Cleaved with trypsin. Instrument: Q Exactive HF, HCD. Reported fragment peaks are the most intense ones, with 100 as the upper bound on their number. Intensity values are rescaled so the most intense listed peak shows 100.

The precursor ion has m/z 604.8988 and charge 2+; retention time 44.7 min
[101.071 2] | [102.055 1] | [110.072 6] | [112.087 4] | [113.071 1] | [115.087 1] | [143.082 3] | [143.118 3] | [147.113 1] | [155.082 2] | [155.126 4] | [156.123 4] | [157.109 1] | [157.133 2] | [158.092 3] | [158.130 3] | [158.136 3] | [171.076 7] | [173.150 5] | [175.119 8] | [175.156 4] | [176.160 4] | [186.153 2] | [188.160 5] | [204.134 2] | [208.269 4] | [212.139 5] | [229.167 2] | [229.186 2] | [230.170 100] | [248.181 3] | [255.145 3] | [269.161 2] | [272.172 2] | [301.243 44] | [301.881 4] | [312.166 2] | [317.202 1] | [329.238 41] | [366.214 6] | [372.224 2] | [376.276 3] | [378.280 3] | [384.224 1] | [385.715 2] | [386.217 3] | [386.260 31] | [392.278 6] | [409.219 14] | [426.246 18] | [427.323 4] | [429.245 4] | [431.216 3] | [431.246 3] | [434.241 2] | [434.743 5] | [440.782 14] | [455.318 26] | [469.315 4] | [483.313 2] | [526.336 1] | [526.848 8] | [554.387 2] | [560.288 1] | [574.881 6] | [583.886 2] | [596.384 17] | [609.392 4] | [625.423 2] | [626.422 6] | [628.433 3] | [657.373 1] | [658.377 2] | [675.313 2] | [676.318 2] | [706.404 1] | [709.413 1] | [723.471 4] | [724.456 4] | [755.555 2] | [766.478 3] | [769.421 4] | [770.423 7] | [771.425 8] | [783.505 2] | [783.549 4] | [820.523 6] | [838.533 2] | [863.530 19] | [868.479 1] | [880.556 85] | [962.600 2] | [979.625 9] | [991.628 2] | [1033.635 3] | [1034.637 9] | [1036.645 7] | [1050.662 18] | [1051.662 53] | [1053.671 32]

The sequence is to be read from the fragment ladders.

Precursor m/z 604.8988, charge 2+, neutral mass 1207.783 Da.

y series, C-terminal end first, starting from the mass of water plus a proton (19.018):
y1 175.119: +156.101 = R
y2 272.172: +97.053 = P
y4 426.246: +154.074 = perhaps G + P (order unknown)
y5 783.505: +357.259 = K(+229.16)
y6 880.556: +97.051 = P
Taking the last y ion from MH+ leaves 328.23 = V with the terminal +229.16

b series, reading in from the N-terminus, initial value a proton (1.007):
b1 329.238: +328.231 = V with the terminal +229.16
b3 783.549: +454.311 = perhaps K(+229.16) + P (order unknown)

Combined: (+229.16)-VPK(+229.16)[gap 154.074]PR. These steps give only the mass of each gap.

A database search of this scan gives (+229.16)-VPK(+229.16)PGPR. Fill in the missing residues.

PG weighs 154.074, for the gap of 154.074.
The peptide's calculated mass is 1207.781 Da.

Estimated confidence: very likely
Peak labels:
112.087	immonium R-17
157.109	y1-18
158.092	y1-17
175.119	y1
230.170	whole tag
255.145	y2-17
272.172	y2
301.243	a1
312.166	y3-17
329.238	b1
409.219	y4-17
426.246	y4
440.782	y6^2
469.315	b5^2
596.384	prec-17^2
609.392	int PK(+229.16)PG
755.555	a3
766.478	y5-17
783.505	y5
783.549	b3
863.530	y6-17
880.556	y6